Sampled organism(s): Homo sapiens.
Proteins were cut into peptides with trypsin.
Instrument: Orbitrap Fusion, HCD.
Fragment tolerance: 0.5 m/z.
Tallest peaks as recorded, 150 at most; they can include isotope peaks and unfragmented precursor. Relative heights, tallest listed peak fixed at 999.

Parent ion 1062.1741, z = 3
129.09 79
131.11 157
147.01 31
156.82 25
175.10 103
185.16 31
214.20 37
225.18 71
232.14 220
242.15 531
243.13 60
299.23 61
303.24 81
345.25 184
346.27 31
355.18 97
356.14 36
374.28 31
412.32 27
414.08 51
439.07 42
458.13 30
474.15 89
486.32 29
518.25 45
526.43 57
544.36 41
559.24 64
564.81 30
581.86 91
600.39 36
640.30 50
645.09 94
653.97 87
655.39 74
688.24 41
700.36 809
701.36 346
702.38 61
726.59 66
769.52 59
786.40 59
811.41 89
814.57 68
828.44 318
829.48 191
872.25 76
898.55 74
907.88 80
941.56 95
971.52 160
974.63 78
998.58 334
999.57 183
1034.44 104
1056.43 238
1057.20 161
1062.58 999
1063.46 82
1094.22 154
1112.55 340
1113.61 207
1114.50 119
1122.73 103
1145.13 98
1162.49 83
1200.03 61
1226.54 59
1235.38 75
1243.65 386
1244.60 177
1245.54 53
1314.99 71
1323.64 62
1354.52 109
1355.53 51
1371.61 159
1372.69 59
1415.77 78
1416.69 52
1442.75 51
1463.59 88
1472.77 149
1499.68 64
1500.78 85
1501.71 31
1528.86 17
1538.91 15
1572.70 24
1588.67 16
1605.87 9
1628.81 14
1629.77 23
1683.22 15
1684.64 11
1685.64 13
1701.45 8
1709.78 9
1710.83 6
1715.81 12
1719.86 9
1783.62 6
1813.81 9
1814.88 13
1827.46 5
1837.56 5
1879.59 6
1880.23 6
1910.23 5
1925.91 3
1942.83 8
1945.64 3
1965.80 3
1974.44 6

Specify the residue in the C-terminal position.
R, arginine.

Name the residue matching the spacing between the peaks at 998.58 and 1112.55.
gap=113.97; residue=asparagine (N); residue mass=114.04

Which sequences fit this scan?
IQLGKDNQHQGSYSEGAQMNGIQPEEIGR - 99%

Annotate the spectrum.
700.36 y6 | 242.15 b2 | 1243.65 y11 | 701.36 y6 isotope | 1112.55 y10 | 998.58 y9 | 828.44 y7 | 1056.43 prec-H2O 3+ | 232.14 y2 | 1113.61 y10 isotope | 829.48 y7 isotope | 345.25 y3 | 999.57 y9 isotope | 1244.60 y11 isotope | 971.52 b18 2+ | 1371.61 y12 | 1094.22 b20 2+ | 1034.44 b9 | 175.10 y1 | 1122.73 b21 2+ | 355.18 b3 | 941.56 y8 | 581.86 b10 2+ or b16 3+ | 811.41 y7-NH3 | 474.15 y4 | 1463.59 y27-NH3 2+ or y27-H2O 2+ | 653.97 b12 2+ | 1162.49 b10 | 907.88 b17 2+ | 1415.77 y26 2+ | 974.63 y18-H2O 2+ | 872.25 b16 2+ | 655.39 b6 | 225.18 b2-NH3 | 1499.68 y14 | 1372.69 y12 isotope | 769.52 b7 | 1226.54 y11-NH3 | 1442.75 y13 | 412.32 b4 | 1628.81 y15 | 1715.81 y16 | 1813.81 b17 | 1965.80 y18